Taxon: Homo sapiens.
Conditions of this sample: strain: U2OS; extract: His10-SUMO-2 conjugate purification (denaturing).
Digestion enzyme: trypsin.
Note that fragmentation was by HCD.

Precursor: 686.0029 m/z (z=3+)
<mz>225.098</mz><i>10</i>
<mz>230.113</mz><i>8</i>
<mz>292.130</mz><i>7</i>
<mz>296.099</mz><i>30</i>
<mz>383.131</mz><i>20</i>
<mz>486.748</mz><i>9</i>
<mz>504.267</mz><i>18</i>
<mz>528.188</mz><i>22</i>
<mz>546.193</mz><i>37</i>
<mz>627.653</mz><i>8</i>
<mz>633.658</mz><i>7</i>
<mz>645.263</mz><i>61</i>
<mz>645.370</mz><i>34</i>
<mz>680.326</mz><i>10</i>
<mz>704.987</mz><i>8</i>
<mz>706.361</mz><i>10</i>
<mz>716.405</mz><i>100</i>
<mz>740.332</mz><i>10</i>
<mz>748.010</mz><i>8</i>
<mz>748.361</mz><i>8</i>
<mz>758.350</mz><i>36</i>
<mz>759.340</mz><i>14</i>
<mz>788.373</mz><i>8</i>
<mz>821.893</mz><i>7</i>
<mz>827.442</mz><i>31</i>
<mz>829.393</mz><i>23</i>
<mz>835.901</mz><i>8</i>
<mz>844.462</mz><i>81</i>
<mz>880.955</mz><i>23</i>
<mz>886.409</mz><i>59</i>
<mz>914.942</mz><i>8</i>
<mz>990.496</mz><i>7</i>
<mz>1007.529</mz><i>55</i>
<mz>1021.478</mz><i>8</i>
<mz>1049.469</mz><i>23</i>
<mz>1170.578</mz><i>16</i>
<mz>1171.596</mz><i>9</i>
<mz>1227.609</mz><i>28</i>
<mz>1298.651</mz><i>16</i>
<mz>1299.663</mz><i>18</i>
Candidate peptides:
#1 (carb)-DHSYVIAGYYQANERVK	0.99
Elemental formula: C91H134N26O29
Precursor error: +2.9 ppm
Cleavages seen: 11 of 16
Source protein: ER membrane protein complex subunit 8 (EMC8, O43402)
Taxon: Homo sapiens
Observed mass: 2054.987 Da
Peak identities: 645.370 (y5); 716.405 (y6); 844.462 (y7); 1007.529 (y8); 504.267 (y8²⁺); 1170.578 (y9); 1227.609 (y10); 1298.651 (y11); 706.361 (y12²⁺); 880.955 (y15²⁺); 296.099 (b2); 383.131 (b3); 546.193 (b4); 645.263 (b5); 758.350 (b6); 829.393 (b7); 886.409 (b8); 1049.469 (b9); 827.442 (y7-NH3); 990.496 (y8-NH3); 528.188 (b4-H2O); 740.332 (b6-H2O); 1021.478 (a9); 680.326 (precursor-NH3³⁺); 225.098 (internal HS); 292.130 (internal YQ); 1299.663 (y11 isotope)